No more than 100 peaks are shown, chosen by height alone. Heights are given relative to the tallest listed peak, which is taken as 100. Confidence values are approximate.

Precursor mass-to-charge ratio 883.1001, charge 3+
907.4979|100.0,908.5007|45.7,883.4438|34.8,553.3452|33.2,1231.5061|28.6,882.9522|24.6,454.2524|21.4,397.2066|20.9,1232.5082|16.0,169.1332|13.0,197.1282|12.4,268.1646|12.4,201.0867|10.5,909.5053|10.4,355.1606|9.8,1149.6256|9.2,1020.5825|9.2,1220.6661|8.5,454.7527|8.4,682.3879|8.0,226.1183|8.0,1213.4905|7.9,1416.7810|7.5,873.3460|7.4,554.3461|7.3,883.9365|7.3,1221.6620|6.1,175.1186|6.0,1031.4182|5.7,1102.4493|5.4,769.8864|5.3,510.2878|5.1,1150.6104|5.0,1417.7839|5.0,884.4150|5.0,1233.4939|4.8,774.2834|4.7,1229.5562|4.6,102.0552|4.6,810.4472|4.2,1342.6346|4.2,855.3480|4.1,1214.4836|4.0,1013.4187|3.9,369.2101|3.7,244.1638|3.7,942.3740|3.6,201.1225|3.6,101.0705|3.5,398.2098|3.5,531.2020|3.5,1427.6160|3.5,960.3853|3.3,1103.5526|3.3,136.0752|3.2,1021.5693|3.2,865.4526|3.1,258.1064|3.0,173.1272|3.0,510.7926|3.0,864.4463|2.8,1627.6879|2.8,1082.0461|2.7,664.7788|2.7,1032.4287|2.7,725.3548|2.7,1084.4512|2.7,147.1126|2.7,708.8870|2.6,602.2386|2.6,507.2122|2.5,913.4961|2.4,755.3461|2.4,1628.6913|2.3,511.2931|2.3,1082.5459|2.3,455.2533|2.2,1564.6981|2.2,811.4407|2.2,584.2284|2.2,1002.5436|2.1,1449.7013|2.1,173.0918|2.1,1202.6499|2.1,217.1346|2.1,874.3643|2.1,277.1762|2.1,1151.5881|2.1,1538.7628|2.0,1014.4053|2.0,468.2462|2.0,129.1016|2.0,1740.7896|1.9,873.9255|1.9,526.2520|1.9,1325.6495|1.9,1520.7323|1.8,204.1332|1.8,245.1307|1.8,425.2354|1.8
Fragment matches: y1 = 175.1186, y5 = 553.3452, y5^2 = 277.1762, y6 = 682.3879, y7 = 810.4472, y8 = 907.4979, y8^2 = 454.2524, y9 = 1020.5825, y10 = 1149.6256, y11 = 1220.6661, y13 = 1416.7810, y13^2 = 708.8870, b2 = 201.0867, b3 = 258.1064, b6 = 531.2020, b7 = 602.2386, b9 = 774.2834, b10 = 873.3460, b11 = 960.3853, b12 = 1031.4182, b13 = 1102.4493, b14 = 1231.5061, b16 = 1427.6160, b18 = 1627.6879, b19 = 1740.7896, y7-NH3^2 = 397.2066, y11-H2O = 1202.6499, b7-H2O = 584.2284, b10-H2O = 855.3480, b11-H2O = 942.3740, b12-H2O = 1013.4187, b13-H2O = 1084.4512, b14-H2O = 1213.4905, a2 = 173.0918, internal-PV-CO = 169.1332, internal-PV = 197.1282, internal-PQ = 226.1183, internal-PVA = 268.1646, internal-PQE = 355.1606, internal-ELPQ = 468.2462, internal-PVAEL = 510.2878, Q immonium = 101.0705, E immonium = 102.0552, y8^2 iso1 = 454.7527, y8^2 iso2 = 455.2533, internal-PVAEL iso1 = 511.2931, y5 iso1 = 554.3461, y8 iso1 = 908.5007, y8 iso2 = 909.5053, b12 iso1 = 1032.4287, b14-H2O iso1 = 1214.4836, y11 iso1 = 1221.6620, b14 iso1 = 1232.5082, y13 iso1 = 1417.7839, b18 iso1 = 1628.6913
Likeliest peptide: AEGSADAGDVSAAEPVAELPQEPPALR
Posterior probability: 99%
Modified residues: none
Molecular formula: C112H179N31O43
Theoretical neutral mass: 2646.2773 Da
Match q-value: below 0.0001
Species: Rhizobium johnstonii
Order not shown by the fragments: A1-E2, S4-D6, G8-D9, P15-V16, P23-L26

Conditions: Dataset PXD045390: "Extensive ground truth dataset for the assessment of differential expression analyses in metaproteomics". Proteolysis: trypsin. Note that the data were acquired on Orbitrap Exploris 480 with HCD fragmentation.